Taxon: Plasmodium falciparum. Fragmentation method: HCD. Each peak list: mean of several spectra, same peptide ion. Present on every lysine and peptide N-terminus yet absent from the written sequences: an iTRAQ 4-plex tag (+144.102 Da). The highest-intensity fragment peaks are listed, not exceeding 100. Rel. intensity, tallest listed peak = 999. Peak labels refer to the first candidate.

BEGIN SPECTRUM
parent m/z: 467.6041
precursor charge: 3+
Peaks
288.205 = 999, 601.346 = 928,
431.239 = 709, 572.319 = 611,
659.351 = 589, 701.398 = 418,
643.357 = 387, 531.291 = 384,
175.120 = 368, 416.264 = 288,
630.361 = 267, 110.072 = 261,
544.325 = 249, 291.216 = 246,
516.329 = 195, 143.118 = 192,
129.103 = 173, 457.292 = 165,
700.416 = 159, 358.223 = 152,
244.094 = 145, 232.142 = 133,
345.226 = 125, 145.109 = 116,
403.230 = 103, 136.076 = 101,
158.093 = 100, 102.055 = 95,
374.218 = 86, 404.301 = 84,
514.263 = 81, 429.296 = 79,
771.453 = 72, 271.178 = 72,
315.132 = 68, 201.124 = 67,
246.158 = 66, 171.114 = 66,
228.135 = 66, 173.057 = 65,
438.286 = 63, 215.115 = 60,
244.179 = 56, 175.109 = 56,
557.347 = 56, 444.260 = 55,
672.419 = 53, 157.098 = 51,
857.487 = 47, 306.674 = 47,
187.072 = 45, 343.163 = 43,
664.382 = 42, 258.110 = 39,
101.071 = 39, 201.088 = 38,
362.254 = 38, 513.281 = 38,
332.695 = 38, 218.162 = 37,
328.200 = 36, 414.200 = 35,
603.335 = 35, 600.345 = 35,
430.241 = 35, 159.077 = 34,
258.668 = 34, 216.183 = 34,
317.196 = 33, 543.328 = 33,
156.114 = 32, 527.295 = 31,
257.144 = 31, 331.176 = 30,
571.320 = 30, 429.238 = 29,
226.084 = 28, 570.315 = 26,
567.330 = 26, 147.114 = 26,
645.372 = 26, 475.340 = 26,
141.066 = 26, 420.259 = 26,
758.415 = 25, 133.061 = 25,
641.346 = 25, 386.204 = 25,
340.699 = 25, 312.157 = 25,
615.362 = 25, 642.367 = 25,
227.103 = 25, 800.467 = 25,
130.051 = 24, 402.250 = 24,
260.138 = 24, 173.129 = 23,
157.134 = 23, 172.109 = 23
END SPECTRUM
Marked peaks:
immonium Q: 101.071
GV-CO internal: 129.103
GI-CO internal: 143.118
intact tag: 145.109
GV internal: 157.098
y1-NH3+: 158.093
GI internal: 171.114
y1+: 175.120
a1+: 218.162
VQ internal: 228.135
QD internal: 244.094
b1+: 246.158
y4-H2O++: 257.144
y2-NH3+: 271.178
y2+: 288.205
b2+: 317.196
VQD internal: 343.163
b3+: 374.218
y3-NH3+: 386.204
y3+: 403.230
AVQD internal: 414.200
b4+: 431.239
y4-H2O+: 513.281
y4-NH3+: 514.263
a5+: 516.329
y4+: 531.291
b5+: 544.325
b6+: 601.346
y5+: 630.361
a7+: 672.419
b7+: 700.416
y6+: 701.398
b8+: 771.453
y7+: 800.467
y8+: 857.487
Candidate sequences:
- TAGGIGVAVQDIR - almost certain